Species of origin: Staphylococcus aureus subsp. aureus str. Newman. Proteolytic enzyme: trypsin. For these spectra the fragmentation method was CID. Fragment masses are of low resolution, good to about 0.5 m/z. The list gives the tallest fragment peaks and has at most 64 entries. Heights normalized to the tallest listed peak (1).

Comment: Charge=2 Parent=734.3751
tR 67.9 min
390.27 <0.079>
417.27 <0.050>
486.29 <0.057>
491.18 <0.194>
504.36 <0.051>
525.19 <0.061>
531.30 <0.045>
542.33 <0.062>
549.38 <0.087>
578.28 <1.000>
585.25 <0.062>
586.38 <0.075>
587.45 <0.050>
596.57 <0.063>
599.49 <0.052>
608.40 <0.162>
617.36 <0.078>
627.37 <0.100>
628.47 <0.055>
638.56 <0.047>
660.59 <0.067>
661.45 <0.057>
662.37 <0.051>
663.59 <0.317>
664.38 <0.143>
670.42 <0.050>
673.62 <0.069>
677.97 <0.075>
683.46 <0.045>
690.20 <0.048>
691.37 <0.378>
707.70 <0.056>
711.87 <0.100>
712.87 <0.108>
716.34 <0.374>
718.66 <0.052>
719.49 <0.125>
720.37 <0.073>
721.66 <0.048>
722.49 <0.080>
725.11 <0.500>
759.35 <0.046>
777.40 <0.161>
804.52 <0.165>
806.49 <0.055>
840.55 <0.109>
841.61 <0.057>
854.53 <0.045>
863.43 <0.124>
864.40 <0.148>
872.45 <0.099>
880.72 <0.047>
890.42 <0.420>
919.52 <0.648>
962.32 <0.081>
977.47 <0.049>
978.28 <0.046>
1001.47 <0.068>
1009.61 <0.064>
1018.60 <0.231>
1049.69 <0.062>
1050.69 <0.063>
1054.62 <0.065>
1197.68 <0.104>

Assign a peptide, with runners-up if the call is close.
FSSQVDLISTNTR
Estimated confidence: secure

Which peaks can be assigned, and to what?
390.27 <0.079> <y3>
417.27 <0.050> <?>
486.29 <0.057> <?>
491.18 <0.194> <y4>
504.36 <0.051> <?>
525.19 <0.061> <?>
531.30 <0.045> <b5-H2O>
542.33 <0.062> <?>
549.38 <0.087> <b5>
578.28 <1.000> <y5>
585.25 <0.062> <?>
586.38 <0.075> <?>
587.45 <0.050> <?>
596.57 <0.063> <?>
599.49 <0.052> <?>
608.40 <0.162> <y11-H2O++>
617.36 <0.078> <y11++>
627.37 <0.100> <?>
628.47 <0.055> <?>
638.56 <0.047> <?>
660.59 <0.067> <?>
661.45 <0.057> <?>
662.37 <0.051> <?>
663.59 <0.317> <?>
664.38 <0.143> <?>
670.42 <0.050> <?>
673.62 <0.069> <?>
677.97 <0.075> <?>
683.46 <0.045> <?>
690.20 <0.048> <?>
691.37 <0.378> <y6>
707.70 <0.056> <?>
711.87 <0.100> <?>
712.87 <0.108> <?>
716.34 <0.374> <?>
718.66 <0.052> <?>
719.49 <0.125> <?>
720.37 <0.073> <?>
721.66 <0.048> <?>
722.49 <0.080> <?>
725.11 <0.500> <prec-H2O++>
759.35 <0.046> <b7-H2O>
777.40 <0.161> <b7>
804.52 <0.165> <y7>
806.49 <0.055> <?>
840.55 <0.109> <?>
841.61 <0.057> <?>
854.53 <0.045> <?>
863.43 <0.124> <?>
864.40 <0.148> <?>
872.45 <0.099> <b8-H2O>
880.72 <0.047> <?>
890.42 <0.420> <b8>
919.52 <0.648> <y8>
962.32 <0.081> <?>
977.47 <0.049> <b9>
978.28 <0.046> <?>
1001.47 <0.068> <y9-NH3>
1009.61 <0.064> <?>
1018.60 <0.231> <y9>
1049.69 <0.062> <?>
1050.69 <0.063> <?>
1054.62 <0.065> <?>
1197.68 <0.104> <?>